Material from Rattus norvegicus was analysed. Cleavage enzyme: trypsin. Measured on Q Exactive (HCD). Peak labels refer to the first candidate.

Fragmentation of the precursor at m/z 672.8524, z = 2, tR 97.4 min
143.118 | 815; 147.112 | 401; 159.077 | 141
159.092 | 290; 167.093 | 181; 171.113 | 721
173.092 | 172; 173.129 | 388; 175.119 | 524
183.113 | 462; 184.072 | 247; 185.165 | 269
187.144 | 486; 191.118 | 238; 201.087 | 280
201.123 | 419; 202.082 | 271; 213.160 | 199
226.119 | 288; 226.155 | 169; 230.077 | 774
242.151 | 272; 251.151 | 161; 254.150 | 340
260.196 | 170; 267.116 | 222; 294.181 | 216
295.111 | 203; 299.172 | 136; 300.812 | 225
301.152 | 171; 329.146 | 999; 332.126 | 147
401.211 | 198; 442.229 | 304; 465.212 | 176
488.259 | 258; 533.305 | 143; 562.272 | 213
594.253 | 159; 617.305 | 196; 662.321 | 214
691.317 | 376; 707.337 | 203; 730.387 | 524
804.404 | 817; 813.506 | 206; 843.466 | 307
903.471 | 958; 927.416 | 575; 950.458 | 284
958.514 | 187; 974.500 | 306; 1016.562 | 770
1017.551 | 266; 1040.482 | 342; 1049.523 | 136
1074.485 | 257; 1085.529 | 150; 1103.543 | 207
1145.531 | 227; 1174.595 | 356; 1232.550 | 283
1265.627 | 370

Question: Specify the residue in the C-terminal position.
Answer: Lysine, symbol K.

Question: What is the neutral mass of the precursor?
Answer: By the relation M = (m/z − 1.00728) × 2, M is 1343.690 Da.

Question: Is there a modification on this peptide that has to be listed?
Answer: Modifications to report: none.

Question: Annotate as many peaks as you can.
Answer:
147.112  y1
294.181  y2
488.259  y4
617.305  y5
730.387  y6
843.466  y7
974.500  y8
1103.543  y9
1174.595  y10
171.113  b2
242.151  b3
1085.529  y9-H2O
143.118  a2
332.126  int. AEM

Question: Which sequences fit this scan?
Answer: {"AVAEMILEGHFK": "99%"}

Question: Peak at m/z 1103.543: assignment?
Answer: That's y9 at m/z 1103.543, in other words the last 9 residues (EMILEGHFK), charge 1+.